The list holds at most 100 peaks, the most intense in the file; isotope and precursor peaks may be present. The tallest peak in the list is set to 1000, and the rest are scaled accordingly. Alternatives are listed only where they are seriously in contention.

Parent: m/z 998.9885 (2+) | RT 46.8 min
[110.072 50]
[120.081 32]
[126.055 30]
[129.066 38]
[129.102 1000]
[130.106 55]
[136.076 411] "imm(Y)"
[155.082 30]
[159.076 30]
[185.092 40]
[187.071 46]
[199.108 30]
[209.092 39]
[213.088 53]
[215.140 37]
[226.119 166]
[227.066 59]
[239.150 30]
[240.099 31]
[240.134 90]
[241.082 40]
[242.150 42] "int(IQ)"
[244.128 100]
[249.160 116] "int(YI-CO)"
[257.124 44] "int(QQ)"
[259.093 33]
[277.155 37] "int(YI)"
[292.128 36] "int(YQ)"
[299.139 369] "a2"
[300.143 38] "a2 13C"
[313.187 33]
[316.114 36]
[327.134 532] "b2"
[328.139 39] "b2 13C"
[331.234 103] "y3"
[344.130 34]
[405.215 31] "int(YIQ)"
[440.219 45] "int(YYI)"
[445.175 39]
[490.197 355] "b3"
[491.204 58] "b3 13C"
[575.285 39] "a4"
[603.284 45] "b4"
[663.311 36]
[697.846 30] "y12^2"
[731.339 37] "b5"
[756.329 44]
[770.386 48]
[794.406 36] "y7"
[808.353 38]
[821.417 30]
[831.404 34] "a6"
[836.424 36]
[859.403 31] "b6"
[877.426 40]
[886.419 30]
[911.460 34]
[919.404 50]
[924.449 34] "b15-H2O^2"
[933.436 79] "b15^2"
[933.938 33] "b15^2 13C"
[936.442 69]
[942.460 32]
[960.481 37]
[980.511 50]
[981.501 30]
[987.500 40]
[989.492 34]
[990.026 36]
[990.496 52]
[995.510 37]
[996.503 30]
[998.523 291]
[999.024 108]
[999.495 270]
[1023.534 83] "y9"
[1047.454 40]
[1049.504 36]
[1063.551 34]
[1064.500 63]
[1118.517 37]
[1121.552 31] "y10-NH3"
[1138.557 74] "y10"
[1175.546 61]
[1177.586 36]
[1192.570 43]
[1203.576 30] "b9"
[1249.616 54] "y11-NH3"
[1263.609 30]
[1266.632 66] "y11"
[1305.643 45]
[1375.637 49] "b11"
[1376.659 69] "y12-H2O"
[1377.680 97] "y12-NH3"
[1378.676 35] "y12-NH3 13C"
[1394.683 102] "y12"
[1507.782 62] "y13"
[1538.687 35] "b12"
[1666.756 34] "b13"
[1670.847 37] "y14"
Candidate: YYYIQQDTKGDYQKAL (very strong, 99%)
Molecular formula: C92H133N21O29 | Error: +2.3 ppm | Matched intensity: 46% | Bond coverage: 11 of 15 | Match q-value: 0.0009 | Measured neutral mass: 1995.962 Da

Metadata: Organism(s): Homo sapiens. Sample details: strain: BT245; material: cells; genotype: H3K27M knockout (mutant H3F3A allele disrupted); health: diffuse midline glioma, H3K27-altered; treatment: untreated; medium: tumour stem medium; extract: HLA class I immunoprecipitation (W6/32). The analysis was done without digesting the sample with a protease. Fragment spectra were generated by HCD and measured on Orbitrap Exploris 480.